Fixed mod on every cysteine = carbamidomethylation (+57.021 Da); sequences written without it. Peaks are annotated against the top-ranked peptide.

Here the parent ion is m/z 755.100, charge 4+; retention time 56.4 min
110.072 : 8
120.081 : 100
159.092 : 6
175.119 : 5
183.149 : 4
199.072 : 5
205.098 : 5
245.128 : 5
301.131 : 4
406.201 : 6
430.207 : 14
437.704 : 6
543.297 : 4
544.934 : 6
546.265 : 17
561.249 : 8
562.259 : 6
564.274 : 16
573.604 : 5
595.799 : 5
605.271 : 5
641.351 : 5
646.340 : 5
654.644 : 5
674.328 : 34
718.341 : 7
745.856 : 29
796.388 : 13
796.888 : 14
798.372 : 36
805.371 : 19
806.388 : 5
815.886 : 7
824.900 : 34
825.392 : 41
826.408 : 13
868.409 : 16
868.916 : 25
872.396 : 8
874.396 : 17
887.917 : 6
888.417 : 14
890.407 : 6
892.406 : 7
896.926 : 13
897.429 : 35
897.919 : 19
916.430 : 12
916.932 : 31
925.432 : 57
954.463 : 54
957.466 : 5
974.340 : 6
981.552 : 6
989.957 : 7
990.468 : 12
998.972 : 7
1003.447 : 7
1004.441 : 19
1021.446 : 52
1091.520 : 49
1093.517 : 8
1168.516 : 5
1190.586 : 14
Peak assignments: 175.119 = y1 +R; 406.201 = y4 +SGS; 564.274 = y6 +SA; 798.372 = y8 +SF; 897.429 = y9 +V; 954.463 = y10 +G; 1091.520 = y11 +H; 546.265 = y11^2+; 1190.586 = y12 +V; 595.799 = y12^2+; 745.856 = y15^2+ +GGW; 796.388 = y16^2+ +T; 824.900 = y17^2+ +G; 868.409 = y18^2+ +S; 896.926 = y19^2+ +G; 925.432 = y20^2+ +G; 998.972 = y21^2+ +F; 561.249 = b5; 674.328 = b6 +L; 805.371 = b7 +M; 892.406 = b8 +S; 1021.446 = b9 +E; 1168.516 = b10 +F; 245.128 = y2-NH3; 815.886 = y17-H2O^2+; 887.917 = y19-H2O^2+; 888.417 = y19-NH3^2+; 916.430 = y20-H2O^2+; 916.932 = y20-NH3^2+; 989.957 = y21-H2O^2+; 990.468 = y21-NH3^2+; 874.396 = b8-H2O; 1003.447 = b9-H2O; 646.340 = a6; 205.098 = internal FG; 301.131 = internal GGW; 430.207 = internal PFGQ; 110.072 = immonium H; 120.081 = immonium F; 159.092 = immonium W; 796.888 = y16^2+ iso1; 868.916 = y18^2+ iso1
Top hit: MPFGQLMSEFGGSGTGGWVHGVSFSASGSR
ID confidence: 98%
Modifications: none
Intensity explained: 81%
Protein's organism: Homo sapiens
Stretches of unproven order: M1-Q5, G16-W18, S23-F24, S25-A26, S27-S29

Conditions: Origin (species): Homo sapiens. Enzymatic digestion was performed using trypsin. Precursors were fragmented using HCD.